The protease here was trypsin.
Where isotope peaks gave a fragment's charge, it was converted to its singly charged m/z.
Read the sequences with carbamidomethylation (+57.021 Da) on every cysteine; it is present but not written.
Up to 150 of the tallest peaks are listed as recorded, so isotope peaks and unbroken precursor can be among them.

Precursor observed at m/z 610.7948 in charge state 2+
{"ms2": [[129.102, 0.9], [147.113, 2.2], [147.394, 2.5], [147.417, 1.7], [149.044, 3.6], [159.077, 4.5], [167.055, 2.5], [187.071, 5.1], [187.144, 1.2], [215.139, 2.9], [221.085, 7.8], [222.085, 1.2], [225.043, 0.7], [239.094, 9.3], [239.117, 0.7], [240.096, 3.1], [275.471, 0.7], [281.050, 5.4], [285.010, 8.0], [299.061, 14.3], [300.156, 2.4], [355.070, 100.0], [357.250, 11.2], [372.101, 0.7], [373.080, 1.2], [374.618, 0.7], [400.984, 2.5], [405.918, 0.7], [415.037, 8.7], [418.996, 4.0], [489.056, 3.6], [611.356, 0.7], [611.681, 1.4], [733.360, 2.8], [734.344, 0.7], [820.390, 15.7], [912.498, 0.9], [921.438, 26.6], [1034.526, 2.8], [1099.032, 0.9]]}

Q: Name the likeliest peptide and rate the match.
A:
  DALTSCTDPLK	very strong, 99%

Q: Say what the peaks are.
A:
mz,ion
129.102,y(1)-H2O
147.113,y(1)
159.077,a(2)
187.071,b(2)
300.156,b(3)
357.250,y(3)
733.360,y(6)
820.390,y(7)
921.438,y(8)
1034.526,y(9)

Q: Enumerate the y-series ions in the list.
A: y1, y3, y6, y7, y8 and y9.

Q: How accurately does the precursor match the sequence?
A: theoretical_mz=610.7950; error=-0.3 ppm.